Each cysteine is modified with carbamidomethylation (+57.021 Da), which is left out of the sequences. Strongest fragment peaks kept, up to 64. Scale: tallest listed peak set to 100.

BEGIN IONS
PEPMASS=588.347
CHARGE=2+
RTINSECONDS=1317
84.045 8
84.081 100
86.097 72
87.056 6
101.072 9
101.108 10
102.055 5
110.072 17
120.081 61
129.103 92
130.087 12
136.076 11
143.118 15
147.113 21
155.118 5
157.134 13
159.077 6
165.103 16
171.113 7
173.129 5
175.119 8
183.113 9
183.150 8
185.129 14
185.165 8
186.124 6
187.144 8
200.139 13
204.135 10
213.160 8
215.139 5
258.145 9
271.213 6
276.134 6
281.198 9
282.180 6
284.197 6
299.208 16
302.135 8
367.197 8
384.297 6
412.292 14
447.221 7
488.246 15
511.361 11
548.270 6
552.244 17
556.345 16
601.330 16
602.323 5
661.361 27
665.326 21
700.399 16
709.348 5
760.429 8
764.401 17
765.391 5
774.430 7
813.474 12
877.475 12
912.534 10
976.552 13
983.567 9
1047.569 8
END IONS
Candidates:
  KAVLVLGGGSM(ox)K [0.99]
PTMs: oxidation on M11; Calculated mass: 1174.6744 Da; Intensity explained: 58%; Bond coverage: 6 of 11
Peak labels: 147.113 (y1) | 552.244 (y6) | 665.326 (y7) | 764.401 (y8) | 877.475 (y9) | 976.552 (y10) | 200.139 (b2) | 299.208 (b3) | 412.292 (b4) | 511.361 (b5) | 129.103 (y1-H2O) | 130.087 (y1-NH3) | 488.246 (y6-CH4SO) | 601.330 (y7-CH4SO) | 700.399 (y8-CH4SO) | 183.113 (b2-NH3) | 281.198 (b3-H2O) | 282.180 (b3-NH3) | 101.108 (a1) | 271.213 (a3) | 384.297 (a4) | 556.345 (p-CH4SO(2+)) | 284.197 (internal AVL) | 84.081 (immonium K-NH3) | 86.097 (immonium L/I)

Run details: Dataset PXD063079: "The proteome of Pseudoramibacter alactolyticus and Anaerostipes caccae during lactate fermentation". Species listed for the study: Anaerostipes caccae and Pseudoramibacter alactolyticus. Recorded for this sample: material: cells; time: mid-exponential phase. Proteolytic enzyme: trypsin. Acquisition details: instrument Q Exactive, fragmentation HCD.